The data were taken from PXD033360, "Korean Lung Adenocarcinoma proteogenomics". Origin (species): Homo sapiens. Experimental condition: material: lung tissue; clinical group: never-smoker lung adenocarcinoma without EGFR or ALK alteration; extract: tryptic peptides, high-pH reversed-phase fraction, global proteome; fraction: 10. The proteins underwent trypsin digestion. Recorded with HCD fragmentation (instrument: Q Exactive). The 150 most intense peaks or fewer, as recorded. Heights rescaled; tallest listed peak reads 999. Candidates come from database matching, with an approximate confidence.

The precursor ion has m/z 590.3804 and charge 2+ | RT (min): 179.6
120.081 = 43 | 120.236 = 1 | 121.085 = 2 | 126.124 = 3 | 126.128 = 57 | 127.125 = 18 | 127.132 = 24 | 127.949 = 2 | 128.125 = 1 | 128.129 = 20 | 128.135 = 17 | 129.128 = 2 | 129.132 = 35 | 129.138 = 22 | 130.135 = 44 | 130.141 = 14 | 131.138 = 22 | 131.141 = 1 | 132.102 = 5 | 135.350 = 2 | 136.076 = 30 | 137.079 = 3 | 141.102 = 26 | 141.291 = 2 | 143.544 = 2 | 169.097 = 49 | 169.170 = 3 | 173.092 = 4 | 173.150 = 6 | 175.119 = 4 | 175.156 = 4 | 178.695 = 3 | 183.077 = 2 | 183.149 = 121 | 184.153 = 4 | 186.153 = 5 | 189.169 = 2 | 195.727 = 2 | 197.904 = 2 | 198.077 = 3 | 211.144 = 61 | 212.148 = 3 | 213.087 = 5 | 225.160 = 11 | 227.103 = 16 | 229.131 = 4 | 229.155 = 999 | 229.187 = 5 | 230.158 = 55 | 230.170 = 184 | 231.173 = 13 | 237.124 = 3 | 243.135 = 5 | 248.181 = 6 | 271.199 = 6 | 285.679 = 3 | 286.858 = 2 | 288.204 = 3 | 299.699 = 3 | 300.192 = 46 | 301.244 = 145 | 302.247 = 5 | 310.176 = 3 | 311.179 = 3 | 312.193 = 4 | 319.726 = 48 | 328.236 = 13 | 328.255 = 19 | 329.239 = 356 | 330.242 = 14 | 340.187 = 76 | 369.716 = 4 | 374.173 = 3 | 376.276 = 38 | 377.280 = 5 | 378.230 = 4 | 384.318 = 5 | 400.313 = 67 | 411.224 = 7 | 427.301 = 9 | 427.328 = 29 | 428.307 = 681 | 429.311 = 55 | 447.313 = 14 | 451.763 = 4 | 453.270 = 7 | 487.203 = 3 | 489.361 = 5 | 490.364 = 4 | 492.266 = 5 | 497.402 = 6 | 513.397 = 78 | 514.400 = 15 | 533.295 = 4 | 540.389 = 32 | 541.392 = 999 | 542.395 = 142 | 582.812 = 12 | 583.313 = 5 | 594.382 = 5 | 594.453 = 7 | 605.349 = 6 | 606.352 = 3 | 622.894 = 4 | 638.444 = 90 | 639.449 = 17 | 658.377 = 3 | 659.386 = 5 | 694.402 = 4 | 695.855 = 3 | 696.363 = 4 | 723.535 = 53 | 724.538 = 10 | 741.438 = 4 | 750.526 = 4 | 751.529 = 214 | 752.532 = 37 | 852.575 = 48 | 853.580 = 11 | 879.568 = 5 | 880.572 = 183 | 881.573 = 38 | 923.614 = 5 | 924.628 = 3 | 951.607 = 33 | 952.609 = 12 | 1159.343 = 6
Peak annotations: 132.102: y1 +I, 229.155: y2 +P, 300.192: y3 +A, 329.239: b1 +(+229.16)-V, 428.307: b2 +V, 541.392: b3 +L, 638.444: b4 +P, 751.529: b5 +I, 880.572: b6 +E, 951.607: b7 +A, 211.144: y2-H2O, 411.224: y4-H2O, 301.244: a1, 400.313: a2, 513.397: a3, 723.535: a5, 852.575: a6, 923.614: a7, 141.102: internal AP-CO, 169.097: internal AP, 243.135: internal IE, 340.187: internal PIE, 453.270: internal LPIE, 230.170: whole tag, 126.124: reporter ion, 126.128: reporter ion, 127.125: reporter ion, 127.132: reporter ion, 128.125: reporter ion, 128.129: reporter ion, 128.135: reporter ion, 129.128: reporter ion, 129.132: reporter ion, 129.138: reporter ion, 130.135: reporter ion, 130.141: reporter ion, 131.138: reporter ion, 131.141: reporter ion, 212.148: y2-H2O M+1, 230.158: y2 M+1, 231.173: whole tag M+1, 302.247: a1 M+1, 330.242: b1 M+1, 429.311: b2 M+1, 514.400: a3 M+1, 542.395: b3 M+1, 639.449: b4 M+1, 724.538: a5 M+1, 752.532: b5 M+1, 853.580: a6 M+1, 881.573: b6 M+1, 952.609: b7 M+1
ID: (+229.16)-VVLPIEAPI - near certain
Mods: a TMT 6/10/11-plex tag on the N-terminus | Chemical formula: C54[13C]4H99N10[15N]O14 | Calculated mass: 1178.7478 Da | Precursor error: -1.3 ppm | Bonds covered: 8 of 8 | Source protein: Cytochrome c oxidase subunit 2 (MT-CO2, P00403) | Protein's organism: Homo sapiens